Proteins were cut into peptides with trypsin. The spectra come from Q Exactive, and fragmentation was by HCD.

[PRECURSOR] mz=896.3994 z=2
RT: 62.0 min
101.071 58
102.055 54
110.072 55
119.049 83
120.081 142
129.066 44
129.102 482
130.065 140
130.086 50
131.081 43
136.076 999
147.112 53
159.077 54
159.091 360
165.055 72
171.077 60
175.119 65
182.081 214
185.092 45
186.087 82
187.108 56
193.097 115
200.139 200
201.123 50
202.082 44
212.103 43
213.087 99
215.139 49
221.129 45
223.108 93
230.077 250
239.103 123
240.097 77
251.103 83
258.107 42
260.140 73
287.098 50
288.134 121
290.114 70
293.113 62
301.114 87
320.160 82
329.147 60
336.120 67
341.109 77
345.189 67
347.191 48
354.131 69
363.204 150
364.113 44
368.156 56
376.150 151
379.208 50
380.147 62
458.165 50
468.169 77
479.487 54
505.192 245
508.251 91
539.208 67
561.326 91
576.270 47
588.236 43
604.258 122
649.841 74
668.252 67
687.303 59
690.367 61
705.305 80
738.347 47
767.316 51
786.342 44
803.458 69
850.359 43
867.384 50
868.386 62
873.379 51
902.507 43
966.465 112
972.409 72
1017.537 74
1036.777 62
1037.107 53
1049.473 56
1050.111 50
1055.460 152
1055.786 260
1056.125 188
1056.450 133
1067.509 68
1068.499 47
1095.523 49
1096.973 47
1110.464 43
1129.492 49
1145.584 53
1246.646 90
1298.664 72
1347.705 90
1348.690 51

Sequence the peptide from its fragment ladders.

The 2+ precursor at m/z 896.3994 corresponds to a neutral mass of 1790.784 Da.

Reading from the C-terminal end, the y series starts at water plus a proton (19.018):
y1 182.081: +163.063 = Y
y2 239.103: +57.022 = G
y3 354.131: +115.028 = D
y4 468.169: +114.038 = N
y5 539.208: +71.039 = A
How far from the last y ion to MH+? 1252.58 = a gap of unknown composition

Reading the b ions from the N-terminus, with a proton (1.007) as the start:
b2 200.139: +199.132 = tentatively A + K, order unknown
b3 363.204: +163.065 = Y
b ion 738.347: +375.143 = a gap of unknown composition
b ion 867.384: +129.037 = E
b ion 966.465: +99.081 = V
b ion 1067.509: +101.044 = T

b 1067.509 plus y 539.208 differs from the neutral mass plus two protons by 186.08 = W

Putting the steps together: [gap 199.132]Y[gap 375.143]EVTWANDGY. This is not a full sequence.

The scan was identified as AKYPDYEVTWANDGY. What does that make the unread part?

AK weighs 199.132, for the gap of 199.132.
PDY weighs 375.143, for the gap of 375.143.
Calculated mass 1790.779 Da; observed 1790.784 Da.

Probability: 0.99
Matched peaks: 102.055 imm E; 136.076 imm Y; 159.091 imm W; 182.081 y1; 200.139 b2; 239.103 y2; 287.098 int. NDG; 301.114 int. AND; 336.120 y3-H2O; 345.189 b3-H2O; 354.131 y3; 363.204 b3; 376.150 int. YPD; 468.169 y4; 505.192 int. PDYE; 539.208 y5; 604.258 int. PDYEV; 705.305 int. PDYEVT; 738.347 b6; 850.359 b7-NH3; 867.384 b7; 966.465 b8; 1049.473 b9-H2O; 1067.509 b9